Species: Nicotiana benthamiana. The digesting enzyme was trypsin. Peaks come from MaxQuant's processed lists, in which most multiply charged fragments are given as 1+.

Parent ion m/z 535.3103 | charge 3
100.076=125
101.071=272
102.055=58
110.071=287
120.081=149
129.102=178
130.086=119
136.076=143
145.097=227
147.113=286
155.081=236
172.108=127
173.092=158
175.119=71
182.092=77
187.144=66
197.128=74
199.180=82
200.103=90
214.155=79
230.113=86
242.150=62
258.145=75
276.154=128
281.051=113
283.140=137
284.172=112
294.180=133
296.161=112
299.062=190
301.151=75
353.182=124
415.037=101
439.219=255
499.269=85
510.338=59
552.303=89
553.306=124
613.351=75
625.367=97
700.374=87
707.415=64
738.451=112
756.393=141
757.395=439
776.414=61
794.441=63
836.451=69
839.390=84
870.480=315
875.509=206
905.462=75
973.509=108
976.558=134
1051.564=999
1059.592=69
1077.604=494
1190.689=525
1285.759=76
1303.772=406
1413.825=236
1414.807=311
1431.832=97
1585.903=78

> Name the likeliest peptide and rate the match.
* ATQIITTHIDILHK (99%)

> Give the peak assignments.
101.071: Q immonium
110.071: H immonium
129.102: y1-H2O
130.086: y1-NH3
145.097: a2
147.113: y1
155.081: b2-H2O
173.092: b2
214.155: internal QI-CO
230.113: internal TQ
242.150: internal QI
283.140: b3-H2O
284.172: y2
301.151: b3
510.338: y4
625.367: y5
707.415: y12-H2O^2
738.451: y6
875.509: y7
976.558: y8
1059.592: y9-H2O
1077.604: y9
1190.689: y10
1285.759: y11-H2O
1303.772: y11
1413.825: y12-H2O
1414.807: y12-NH3
1431.832: y12

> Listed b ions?
b2 and b3.

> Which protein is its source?
ATP-dependent zinc metalloprotease FTSH, chloroplastic (LOC104219041, A0A1U7VIU8, Nicotiana sylvestris), residues 667 to 680 (shared; other genes: 3).

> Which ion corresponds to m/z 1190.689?
The peak at m/z 1190.689 is y10: the last 10 residues (ITTHIDILHK), charge 1+.